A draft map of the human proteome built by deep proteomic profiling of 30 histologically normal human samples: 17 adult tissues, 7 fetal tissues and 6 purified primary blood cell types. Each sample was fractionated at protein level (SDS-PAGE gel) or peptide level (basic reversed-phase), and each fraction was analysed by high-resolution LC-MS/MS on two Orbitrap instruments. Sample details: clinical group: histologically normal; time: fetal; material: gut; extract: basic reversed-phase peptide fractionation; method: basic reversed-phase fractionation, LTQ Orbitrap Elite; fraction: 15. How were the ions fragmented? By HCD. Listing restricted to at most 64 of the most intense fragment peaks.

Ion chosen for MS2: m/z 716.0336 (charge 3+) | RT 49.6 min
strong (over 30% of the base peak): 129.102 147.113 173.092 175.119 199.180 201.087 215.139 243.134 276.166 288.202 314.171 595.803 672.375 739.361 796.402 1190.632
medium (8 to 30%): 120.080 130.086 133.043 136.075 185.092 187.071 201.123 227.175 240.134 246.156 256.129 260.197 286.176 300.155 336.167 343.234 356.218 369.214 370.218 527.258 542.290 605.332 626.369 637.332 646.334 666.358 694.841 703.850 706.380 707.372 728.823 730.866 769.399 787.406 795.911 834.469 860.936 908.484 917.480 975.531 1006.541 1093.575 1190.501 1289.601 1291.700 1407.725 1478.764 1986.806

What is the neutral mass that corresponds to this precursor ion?
Computed: 2145.079 Da. Method: (m/z − 1.00728) × 3.

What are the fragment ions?
173.09 (a2+); 175.12 (y1+); 201.09 (b2+); 276.17 (y2+); 286.18 (a3+); 300.16 (int(IAD)); 314.17 (b3+); 356.22 (int(EIL)); 595.80 (y11++); 605.33 (y5+); 637.33 (y12-H2O++); 646.33 (y12++); 694.84 (y13-H2O++); 703.85 (y13++); 706.38 (y6+); 739.36 (y14++); 795.91 (y15++); 834.47 (y7+)

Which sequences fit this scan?
AEILEIADTPSGDKTSLETR (almost certain, 99%)

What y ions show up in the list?
y1, y2, y5, y6, y7, y11, y12, y13, y14 and y15.

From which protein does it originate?
Annexin A6 (ANXA6, P08133), residues 527 to 546.